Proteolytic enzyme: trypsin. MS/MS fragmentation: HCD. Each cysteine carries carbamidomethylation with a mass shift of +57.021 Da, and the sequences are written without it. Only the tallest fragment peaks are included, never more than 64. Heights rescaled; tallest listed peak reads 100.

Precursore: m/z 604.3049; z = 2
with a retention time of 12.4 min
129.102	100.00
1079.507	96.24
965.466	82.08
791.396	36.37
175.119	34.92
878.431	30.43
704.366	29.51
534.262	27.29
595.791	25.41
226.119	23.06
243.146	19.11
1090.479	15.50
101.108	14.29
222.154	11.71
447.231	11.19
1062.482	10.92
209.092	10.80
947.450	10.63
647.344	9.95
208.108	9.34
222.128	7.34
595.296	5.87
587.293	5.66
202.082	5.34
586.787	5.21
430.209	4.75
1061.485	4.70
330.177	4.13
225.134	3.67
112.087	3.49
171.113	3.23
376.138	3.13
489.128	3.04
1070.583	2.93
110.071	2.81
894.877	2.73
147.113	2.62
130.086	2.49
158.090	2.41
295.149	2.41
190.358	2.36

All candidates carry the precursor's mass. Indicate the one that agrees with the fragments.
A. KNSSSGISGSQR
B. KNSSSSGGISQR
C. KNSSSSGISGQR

KNSSSGISGSQR, option A.

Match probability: 99%
Peak assignments: 101.108 is a1+ | 112.087 is immonium R-NH3 | 158.090 is y1-NH3+ | 171.113 is int(GI) | 175.119 is y1+ | 202.082 is int(NS) | 225.134 is b2-H2O+ | 226.119 is b2-NH3+ | 243.146 is b2+ | 330.177 is b3+ | 430.209 is y4-NH3+ | 447.231 is y4+ | 534.262 is y5+ | 595.296 is precursor-H2O++ | 595.791 is precursor-NH3++ | 647.344 is y6+ | 704.366 is y7+ | 791.396 is y8+ | 878.431 is y9+ | 947.450 is y10-H2O+ | 965.466 is y10+ | 1061.485 is y11-H2O+ | 1062.482 is y11-NH3+ | 1079.507 is y11+